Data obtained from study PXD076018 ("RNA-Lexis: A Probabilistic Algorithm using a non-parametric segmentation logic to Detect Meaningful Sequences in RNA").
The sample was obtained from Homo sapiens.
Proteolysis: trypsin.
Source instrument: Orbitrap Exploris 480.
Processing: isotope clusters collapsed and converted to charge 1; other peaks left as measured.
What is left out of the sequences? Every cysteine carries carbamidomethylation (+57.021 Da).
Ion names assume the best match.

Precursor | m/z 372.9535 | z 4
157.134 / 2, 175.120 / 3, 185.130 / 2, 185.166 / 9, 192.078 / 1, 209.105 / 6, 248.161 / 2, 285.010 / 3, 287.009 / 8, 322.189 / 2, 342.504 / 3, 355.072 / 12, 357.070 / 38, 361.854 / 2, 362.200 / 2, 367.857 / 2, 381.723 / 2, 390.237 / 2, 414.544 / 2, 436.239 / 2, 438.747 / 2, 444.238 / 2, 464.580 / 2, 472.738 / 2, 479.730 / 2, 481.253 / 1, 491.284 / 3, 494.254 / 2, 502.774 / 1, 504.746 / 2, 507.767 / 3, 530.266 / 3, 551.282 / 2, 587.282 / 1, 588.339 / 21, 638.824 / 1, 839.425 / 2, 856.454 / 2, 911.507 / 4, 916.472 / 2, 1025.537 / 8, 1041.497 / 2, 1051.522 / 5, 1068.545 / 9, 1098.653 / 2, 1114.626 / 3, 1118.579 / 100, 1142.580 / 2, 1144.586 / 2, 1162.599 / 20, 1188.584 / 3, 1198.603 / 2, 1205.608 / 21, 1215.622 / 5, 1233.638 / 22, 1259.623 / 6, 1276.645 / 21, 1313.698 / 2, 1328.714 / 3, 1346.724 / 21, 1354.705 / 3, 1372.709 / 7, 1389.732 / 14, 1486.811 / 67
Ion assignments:
185.166 → a2+
248.161 → y2+
322.189 → internal IAH
390.237 → y4+
491.284 → y5+
588.339 → y6+
638.824 → y12++
1051.522 → y10-NH3+
1068.545 → y10+
1188.584 → y11-NH3+
1205.608 → y11+
1259.623 → y12-NH3+
1276.645 → y12+
1372.709 → y13-NH3+
1389.732 → y13+
Interpretation: VIAHGK[Carbamyl]DHPTAATK, likely; else [Carbamyl]-VIAHGKDHPTAATK, long shot
The fragments leave the site open.
Source protein: Pyruvate carboxylase, mitochondrial (PC, P11498); Protein positions: 429-442; Protein's organism: Homo sapiens; Measured neutral mass: 1487.785 Da